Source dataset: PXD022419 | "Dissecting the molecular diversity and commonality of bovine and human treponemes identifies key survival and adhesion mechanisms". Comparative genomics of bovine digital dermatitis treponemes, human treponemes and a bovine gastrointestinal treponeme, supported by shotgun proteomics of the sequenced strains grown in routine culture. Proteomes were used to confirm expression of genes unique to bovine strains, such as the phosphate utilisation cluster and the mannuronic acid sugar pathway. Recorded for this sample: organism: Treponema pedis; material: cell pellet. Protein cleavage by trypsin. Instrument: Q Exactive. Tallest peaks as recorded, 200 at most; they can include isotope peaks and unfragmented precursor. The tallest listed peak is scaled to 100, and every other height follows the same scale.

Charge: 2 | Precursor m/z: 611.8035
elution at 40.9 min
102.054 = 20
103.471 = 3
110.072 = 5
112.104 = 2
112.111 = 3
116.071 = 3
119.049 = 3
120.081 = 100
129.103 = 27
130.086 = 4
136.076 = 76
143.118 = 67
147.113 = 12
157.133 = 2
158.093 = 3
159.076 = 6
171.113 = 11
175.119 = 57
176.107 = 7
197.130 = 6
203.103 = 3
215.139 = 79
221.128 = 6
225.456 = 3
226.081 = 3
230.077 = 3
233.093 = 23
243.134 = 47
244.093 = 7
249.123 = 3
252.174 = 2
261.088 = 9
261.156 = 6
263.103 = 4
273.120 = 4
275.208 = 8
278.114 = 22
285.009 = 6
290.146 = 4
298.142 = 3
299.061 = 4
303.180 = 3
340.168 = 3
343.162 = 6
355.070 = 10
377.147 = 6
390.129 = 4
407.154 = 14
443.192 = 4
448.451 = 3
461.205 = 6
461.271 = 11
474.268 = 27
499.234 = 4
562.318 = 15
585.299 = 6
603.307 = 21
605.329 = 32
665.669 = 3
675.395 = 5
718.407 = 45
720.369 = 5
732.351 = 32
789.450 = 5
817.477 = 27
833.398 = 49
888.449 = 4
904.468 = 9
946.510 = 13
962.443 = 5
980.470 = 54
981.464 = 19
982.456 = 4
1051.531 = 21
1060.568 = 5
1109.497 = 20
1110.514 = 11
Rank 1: IEFTEEAIDR
Match confidence: secure
Alternatives: -
Molecular formula: C53H83N13O20 | Precursor error: +3.9 ppm | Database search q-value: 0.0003
What each peak is:
175.119  y1
290.146  y2
474.268  y4
603.307  y5
732.351  y6
833.398  y7
980.470  y8
1109.497  y9
243.134  b2
158.093  y1-NH3
273.120  y2-NH3
585.299  y5-H2O
962.443  y8-H2O
215.139  a2
221.128  int(FT-CO)
249.123  int(FT)
102.054  imm E
120.081  imm F